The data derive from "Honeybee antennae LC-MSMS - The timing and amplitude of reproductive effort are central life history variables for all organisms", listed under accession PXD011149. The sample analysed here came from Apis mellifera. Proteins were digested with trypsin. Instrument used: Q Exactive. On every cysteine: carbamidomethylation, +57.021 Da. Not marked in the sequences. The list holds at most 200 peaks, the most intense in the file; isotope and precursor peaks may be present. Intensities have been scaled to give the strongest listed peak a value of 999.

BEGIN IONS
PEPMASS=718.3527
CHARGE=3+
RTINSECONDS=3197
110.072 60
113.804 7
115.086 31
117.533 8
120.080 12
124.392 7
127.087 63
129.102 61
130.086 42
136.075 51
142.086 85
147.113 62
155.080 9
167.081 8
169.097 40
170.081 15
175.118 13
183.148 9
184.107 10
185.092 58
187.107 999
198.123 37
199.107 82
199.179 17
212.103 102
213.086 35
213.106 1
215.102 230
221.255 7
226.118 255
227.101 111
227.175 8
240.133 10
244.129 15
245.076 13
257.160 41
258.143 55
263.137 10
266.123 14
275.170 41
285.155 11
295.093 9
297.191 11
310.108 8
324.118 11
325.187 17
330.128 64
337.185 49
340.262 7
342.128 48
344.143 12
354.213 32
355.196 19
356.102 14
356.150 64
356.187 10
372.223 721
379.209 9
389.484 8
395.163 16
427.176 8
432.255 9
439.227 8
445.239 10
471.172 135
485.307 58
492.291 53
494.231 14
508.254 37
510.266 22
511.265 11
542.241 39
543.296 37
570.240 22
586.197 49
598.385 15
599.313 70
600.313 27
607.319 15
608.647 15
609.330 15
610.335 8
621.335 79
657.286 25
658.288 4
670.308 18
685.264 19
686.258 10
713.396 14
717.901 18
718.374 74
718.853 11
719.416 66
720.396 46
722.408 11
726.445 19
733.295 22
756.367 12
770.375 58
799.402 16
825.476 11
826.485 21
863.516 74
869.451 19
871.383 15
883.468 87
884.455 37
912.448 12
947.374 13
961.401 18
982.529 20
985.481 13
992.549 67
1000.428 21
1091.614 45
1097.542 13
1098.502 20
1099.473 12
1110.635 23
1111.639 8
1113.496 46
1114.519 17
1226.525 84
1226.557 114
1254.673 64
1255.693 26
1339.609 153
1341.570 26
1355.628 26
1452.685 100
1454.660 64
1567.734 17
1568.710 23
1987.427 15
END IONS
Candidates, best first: {"DVDPEEDVYVEHQLIPQK": 0.99}
Molecular formula: C95H145N23O34
Share of listed intensity explained: 60%
Backbone bonds with an ion: 15 of 17
Protein: protein-glutamine gamma-glutamyltransferase (LOC409425, A0A7M7L9D1)
Stretches of unproven order: D1-V2, D7-V8
Marked peaks: {"187.107": "a2", "372.223": "y3", "226.118": "internal PQ", "215.102": "b2", "471.172": "internal DPEE", "227.101": "internal PE", "199.107": "internal PE-CO", "863.516": "y7", "992.549": "y8", "330.128": "b3", "1254.673": "y10", "147.113": "y1", "129.102": "y1-H2O", "110.072": "immonium H", "185.092": "internal DP-CO", "485.307": "y4", "258.143": "y2-NH3", "492.291": "internal HQLI", "136.075": "immonium Y", "342.128": "internal DPE", "1091.614": "y9", "130.086": "y1-NH3", "275.170": "y2", "257.160": "y2-H2O", "198.123": "internal PQ-CO", "213.086": "internal DP", "354.213": "y3-H2O", "733.295": "internal PEEDVY", "570.240": "internal PEEDV", "355.196": "y3-NH3", "726.445": "y6", "685.264": "b6", "199.179": "internal LI-CO", "799.402": "y13++", "395.163": "internal EHQ", "598.385": "y5", "494.231": "internal VEHQ", "266.123": "internal HQ", "245.076": "internal ED", "344.143": "internal EDV", "912.448": "y15++", "324.118": "internal DPE-H2O", "263.137": "internal VY", "379.209": "internal HQL", "432.255": "y7++", "227.175": "internal LI", "427.176": "b4"}